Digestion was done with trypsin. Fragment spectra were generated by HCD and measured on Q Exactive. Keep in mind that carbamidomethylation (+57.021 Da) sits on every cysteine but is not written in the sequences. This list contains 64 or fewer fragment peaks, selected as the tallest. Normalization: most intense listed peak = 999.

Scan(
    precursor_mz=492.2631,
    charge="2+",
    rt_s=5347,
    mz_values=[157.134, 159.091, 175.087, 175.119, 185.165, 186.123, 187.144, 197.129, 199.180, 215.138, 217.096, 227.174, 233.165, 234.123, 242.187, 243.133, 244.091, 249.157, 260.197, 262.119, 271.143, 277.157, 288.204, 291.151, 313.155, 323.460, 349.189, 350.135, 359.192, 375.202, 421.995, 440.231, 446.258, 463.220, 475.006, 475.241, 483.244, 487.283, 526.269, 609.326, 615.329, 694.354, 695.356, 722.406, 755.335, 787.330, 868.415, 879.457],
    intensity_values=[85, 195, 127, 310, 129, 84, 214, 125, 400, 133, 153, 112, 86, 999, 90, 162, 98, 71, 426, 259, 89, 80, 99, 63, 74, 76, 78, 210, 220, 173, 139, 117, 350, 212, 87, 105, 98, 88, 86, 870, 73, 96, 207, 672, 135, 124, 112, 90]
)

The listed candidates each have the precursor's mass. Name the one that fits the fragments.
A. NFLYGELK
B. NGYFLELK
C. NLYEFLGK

Option A. Tally of matched b and y ions: 6 for A, 1 for B and 0 for C.

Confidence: 95%
What each peak is: 215.138 -> int EL-CO, 234.123 -> a2, 242.187 -> y2-H2O, 243.133 -> int EL, 260.197 -> y2, 262.119 -> b2, 277.157 -> int LY, 350.135 -> int YGE, 375.202 -> b3, 446.258 -> y4, 463.220 -> int LYGE, 609.326 -> y5, 722.406 -> y6